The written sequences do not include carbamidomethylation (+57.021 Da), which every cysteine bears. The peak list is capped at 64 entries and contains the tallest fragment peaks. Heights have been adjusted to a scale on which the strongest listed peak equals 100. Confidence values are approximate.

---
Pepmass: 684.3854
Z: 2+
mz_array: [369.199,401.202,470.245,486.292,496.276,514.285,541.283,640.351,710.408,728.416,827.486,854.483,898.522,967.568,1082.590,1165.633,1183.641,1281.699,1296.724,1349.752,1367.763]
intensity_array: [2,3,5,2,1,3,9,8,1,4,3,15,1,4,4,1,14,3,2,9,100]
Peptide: ALTDIK(hib)VATGHR (0.90)
Molecular formula: C59H102N18O19
Backbone bonds with an ion: 9 of 11
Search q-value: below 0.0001
Protein's organism: Mus musculus
Stretches of unproven order: G10-R12
Peak labels: 1367.763 is precursor, 854.483 is y(7), 1183.641 is y(10), 541.283 is y(5), 640.351 is y(6), 470.245 is y(4), 967.568 is y(8), 728.416 is b(6), 1082.590 is y(9), 401.202 is b(4), 827.486 is b(7), 514.285 is b(5), 1296.724 is y(11), 369.199 is y(3), 486.292 is a(5), 710.408 is b(6)-H2O, 1165.633 is y(10)-H2O, 496.276 is b(5)-H2O, 898.522 is b(8)

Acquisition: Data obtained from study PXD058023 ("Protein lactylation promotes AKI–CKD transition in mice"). Organism: Mus musculus. Recorded for this sample: material: kidney. The digestion used trypsin. Mass spectrometer: timsTOF Pro. Charge deconvolution was applied to those fragments whose charge was readable.